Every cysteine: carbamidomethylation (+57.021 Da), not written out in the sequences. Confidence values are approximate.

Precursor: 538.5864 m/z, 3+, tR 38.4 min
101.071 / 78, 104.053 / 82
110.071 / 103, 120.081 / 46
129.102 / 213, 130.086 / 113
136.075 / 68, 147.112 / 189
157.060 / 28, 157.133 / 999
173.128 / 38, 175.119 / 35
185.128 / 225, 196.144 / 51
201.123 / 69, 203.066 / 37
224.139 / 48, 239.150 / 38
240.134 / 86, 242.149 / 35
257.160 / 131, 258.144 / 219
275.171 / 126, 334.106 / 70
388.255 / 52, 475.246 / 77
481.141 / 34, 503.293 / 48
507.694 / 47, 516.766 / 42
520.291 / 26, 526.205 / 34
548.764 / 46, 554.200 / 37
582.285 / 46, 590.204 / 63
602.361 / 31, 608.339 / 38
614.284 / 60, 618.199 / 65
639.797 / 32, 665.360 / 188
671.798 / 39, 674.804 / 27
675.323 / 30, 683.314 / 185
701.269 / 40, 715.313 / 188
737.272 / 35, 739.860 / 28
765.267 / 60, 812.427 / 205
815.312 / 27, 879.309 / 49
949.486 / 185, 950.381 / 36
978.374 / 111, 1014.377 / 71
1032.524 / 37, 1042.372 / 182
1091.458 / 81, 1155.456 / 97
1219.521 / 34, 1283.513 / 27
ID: ALSN[Deamidated]MM[Oxidation]HFGGYIQK (prob. 90%); or ALSN[Deamidated]M[Oxidation]MHFGGYIQK (prob. 5%)
Too few site-determining ions to place the modification firmly.
Mods: deamidation on N4 and oxidation on M6; Elemental formula: C71H108N18O21S2; Calculated monoisotopic mass: 1612.7378 Da; Share of listed intensity explained: 73%; Species: Homo sapiens
Interpreted peaks (first sequence):
101.071 / 78 Q immonium, 104.053 / 82 M immonium
110.071 / 103 H immonium, 120.081 / 46 F immonium
129.102 / 213 y1-H2O, 130.086 / 113 y1-NH3
136.075 / 68 Y immonium, 147.112 / 189 y1
157.060 / 28 ?, 157.133 / 999 a2
173.128 / 38 int LS-CO, 175.119 / 35 ?
185.128 / 225 b2, 196.144 / 51 ?
201.123 / 69 int LS, 203.066 / 37 int SN[Deamidated]
224.139 / 48 ?, 239.150 / 38 ?
240.134 / 86 ?, 242.149 / 35 int IQ
257.160 / 131 y2-H2O, 258.144 / 219 y2-NH3
275.171 / 126 y2, 334.106 / 70 int SN[Deamidated]M
388.255 / 52 y3, 475.246 / 77 y8++
481.141 / 34 int SN[Deamidated]MM[Oxidation], 503.293 / 48 ?
507.694 / 47 ?, 516.766 / 42 y9-CH4SO++
520.291 / 26 ?, 526.205 / 34 ?
548.764 / 46 y9++, 554.200 / 37 ?
582.285 / 46 y10-CH4SO++, 590.204 / 63 ?
602.361 / 31 ?, 608.339 / 38 y5
614.284 / 60 y10++, 618.199 / 65 ?
639.797 / 32 y11-CH4SO++, 665.360 / 188 y6
671.798 / 39 y11++, 674.804 / 27 ?
675.323 / 30 ?, 683.314 / 185 y12-CH4SO++
701.269 / 40 ?, 715.313 / 188 y12++
737.272 / 35 ?, 739.860 / 28 ?
765.267 / 60 ?, 812.427 / 205 y7
815.312 / 27 ?, 879.309 / 49 ?
949.486 / 185 y8, 950.381 / 36 ?
978.374 / 111 ?, 1014.377 / 71 ?
1032.524 / 37 y9-CH4SO, 1042.372 / 182 ?
1091.458 / 81 ?, 1155.456 / 97 ?
1219.521 / 34 ?, 1283.513 / 27 ?

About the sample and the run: Sample species: Homo sapiens. Recorded for this sample: material: right atrium biopsy; clinical group: mitral valve regurgitation; fraction: 2. Cleavage enzyme: trypsin. Instrument: Q Exactive; fragmentation: HCD.